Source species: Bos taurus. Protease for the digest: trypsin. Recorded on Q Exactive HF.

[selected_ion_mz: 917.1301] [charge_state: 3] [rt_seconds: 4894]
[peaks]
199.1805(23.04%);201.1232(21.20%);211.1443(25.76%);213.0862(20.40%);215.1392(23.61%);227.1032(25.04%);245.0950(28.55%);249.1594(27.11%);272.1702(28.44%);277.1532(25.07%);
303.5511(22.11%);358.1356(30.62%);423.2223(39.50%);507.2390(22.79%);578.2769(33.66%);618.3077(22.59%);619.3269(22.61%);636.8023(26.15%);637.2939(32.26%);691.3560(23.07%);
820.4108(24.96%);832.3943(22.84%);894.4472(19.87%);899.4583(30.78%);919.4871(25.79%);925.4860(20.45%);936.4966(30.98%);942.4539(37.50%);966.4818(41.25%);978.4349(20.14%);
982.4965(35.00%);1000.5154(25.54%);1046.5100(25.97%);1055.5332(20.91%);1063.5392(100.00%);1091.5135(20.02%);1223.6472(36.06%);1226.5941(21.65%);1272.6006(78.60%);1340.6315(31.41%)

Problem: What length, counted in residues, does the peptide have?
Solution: 23 residues long.

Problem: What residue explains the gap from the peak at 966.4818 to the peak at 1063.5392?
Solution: Observed 97.0574, residue mass 97.0528, matched to proline (P).

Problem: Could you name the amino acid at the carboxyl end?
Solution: K = lysine.

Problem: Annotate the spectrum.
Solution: 507.2390 -> y3 +C[Propionamide]WK, 578.2769 -> y4 +A, 691.3560 -> y5 +I, 966.4818 -> y7 +FQ, 1063.5392 -> y8 +P, 1226.5941 -> y9 +Y, 1340.6315 -> y10 +N, 277.1532 -> b5^2+, 925.4860 -> b8 +VC[Propionamide]V, 982.4965 -> b9 +G, 1223.6472 -> b12 +IGA, 1046.5100 -> y8-NH3

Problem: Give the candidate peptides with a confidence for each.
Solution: REPLGVC[Propionamide]VGIGAWNYPFQIAC[Propionamide]WK
Chance of being right: 0.99